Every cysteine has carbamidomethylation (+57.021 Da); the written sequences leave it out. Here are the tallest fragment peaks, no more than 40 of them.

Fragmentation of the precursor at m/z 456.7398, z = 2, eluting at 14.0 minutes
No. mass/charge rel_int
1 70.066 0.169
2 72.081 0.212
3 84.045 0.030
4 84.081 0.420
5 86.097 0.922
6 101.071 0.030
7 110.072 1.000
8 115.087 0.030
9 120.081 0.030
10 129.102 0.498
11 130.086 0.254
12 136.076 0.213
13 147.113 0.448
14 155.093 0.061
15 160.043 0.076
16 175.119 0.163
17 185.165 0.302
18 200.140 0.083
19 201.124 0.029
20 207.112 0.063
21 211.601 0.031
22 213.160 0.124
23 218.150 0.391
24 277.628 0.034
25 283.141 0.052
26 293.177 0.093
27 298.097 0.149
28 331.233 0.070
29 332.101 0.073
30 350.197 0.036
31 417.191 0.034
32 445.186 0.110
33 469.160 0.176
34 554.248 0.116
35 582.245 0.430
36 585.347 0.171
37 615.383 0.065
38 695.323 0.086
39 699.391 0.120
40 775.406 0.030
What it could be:
#1 HCGNIIAK | 99%
Molecular formula: C38H65N13O11S
Calculated monoisotopic mass: 911.4647 Da
Share of listed intensity explained: 72%
Neutral mass: 911.465 Da
Peak annotations: 84.081 immonium K-NH3 | 86.097 immonium L/I | 110.072 immonium H | 129.102 y1-H2O | 130.086 y1-NH3 | 147.113 y1 | 200.140 y2-H2O | 201.124 y2-NH3 | 218.150 y2 | 298.097 b2 | 331.233 y3 | 332.101 internal CGN | 445.186 internal CGNI | 469.160 b4 | 554.248 a5 | 582.245 b5 | 615.383 y6 | 695.323 b6 | 775.406 y7

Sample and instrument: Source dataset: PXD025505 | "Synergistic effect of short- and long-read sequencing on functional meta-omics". The digesting enzyme was trypsin. The peptides were measured on Q Exactive HF.